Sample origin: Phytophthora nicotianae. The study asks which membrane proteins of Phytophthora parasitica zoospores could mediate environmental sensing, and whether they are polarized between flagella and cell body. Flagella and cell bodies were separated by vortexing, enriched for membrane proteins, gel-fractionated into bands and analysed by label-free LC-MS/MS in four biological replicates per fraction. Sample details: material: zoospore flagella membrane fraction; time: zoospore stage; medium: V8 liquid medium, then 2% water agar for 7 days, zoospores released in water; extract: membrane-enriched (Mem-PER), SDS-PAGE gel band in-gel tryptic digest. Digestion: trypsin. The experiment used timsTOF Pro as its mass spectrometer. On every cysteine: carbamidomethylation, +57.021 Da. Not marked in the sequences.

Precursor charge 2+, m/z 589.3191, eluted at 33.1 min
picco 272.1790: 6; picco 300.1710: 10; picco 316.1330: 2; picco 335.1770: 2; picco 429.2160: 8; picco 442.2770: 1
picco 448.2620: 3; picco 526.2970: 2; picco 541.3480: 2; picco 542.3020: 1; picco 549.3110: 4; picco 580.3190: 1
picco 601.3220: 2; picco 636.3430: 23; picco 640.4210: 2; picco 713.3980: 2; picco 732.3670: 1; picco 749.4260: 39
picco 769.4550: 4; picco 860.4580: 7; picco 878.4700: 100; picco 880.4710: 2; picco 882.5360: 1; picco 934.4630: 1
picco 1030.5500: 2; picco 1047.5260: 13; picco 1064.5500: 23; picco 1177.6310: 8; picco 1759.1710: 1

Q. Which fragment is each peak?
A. 335.1770: y3 +GMK; 448.2620: y4 +L; 549.3110: y5 +T; 636.3430: y6 +S; 749.4260: y7 +I; 878.4700: y8 +E; 1064.5500: y9 +W; 300.1710: b2 +LW; 429.2160: b3 +E; 542.3020: b4 +I; 860.4580: y8-18; 1047.5260: y9-17; 272.1790: a2; 580.3190: precursor-18^2+; 1177.6310: precursor; 316.1330: WE internal

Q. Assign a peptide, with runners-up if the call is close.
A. LWEISTLGMK [99%]

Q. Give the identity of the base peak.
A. What appears at m/z 878.4700 is y8, namely the last 8 residues (EISTLGMK), charge 1+.

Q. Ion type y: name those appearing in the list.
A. y3, y4, y5, y6, y7, y8 and y9.

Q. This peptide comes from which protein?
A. Macro domain-containing protein (AM587_10011648, A0A0W8B9P5), residues 566 to 575; number of other genes with the same peptide: 3.